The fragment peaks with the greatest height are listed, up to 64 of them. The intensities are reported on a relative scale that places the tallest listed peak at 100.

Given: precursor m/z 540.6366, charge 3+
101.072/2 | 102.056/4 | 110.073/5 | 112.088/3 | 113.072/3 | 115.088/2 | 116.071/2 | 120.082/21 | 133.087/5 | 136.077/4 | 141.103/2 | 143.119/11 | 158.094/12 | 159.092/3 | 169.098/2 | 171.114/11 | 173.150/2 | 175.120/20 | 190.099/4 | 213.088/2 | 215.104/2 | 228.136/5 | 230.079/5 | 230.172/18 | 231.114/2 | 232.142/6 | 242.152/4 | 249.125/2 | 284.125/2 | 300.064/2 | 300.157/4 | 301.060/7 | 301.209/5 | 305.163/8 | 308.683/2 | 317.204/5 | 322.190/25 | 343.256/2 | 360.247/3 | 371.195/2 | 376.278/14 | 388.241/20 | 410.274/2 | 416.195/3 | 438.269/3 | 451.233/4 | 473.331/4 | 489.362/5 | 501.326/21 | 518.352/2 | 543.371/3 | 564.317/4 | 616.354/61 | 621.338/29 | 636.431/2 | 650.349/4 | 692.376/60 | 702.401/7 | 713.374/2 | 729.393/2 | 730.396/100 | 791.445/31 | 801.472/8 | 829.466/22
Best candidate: (tmt)-SALDNVVAGLEFR
ID confidence: 0.99
Formula: C69[13C]4H119N18[15N]O22
Calculated mass: 1618.8882 Da
Precursor mass error: -0.1 ppm
Share of listed intensity explained: 83%
Cleavages seen: 12 of 12
Source protein: ABC transporter ATP-binding protein (H16_A2382, Q0K944)
Organism: Cupriavidus necator
Measured neutral mass: 1618.888 Da
Residues the ladder does not order: none
Peak identities:
ion	m/z
immonium E	102.056
immonium R-NH3	112.088
immonium F	120.082
VA-CO internal	143.119
y1-NH3	158.094
VA internal	171.114
y1	175.120
VAG internal	228.136
DN internal	230.079
cleaved tag	230.172
AGL internal	242.152
ALD internal	300.157
y2-NH3	305.163
b1	317.204
y2	322.190
a2	360.247
AGLE internal	371.195
b2	388.241
y3	451.233
a3	473.331
b3	501.326
y4	564.317
b4	616.354
y5	621.338
y6	692.376
a5	702.401
b5-NH3	713.374
b5	730.396
y7	791.445
a6	801.472
b6	829.466

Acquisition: Sampled organism(s): Cupriavidus necator H16. Proteins were proteolysed with trypsin. Measurements were performed with Q Exactive as the instrument. Multiply charged fragments may be listed at their singly charged m/z, since the data were charge-deconvoluted.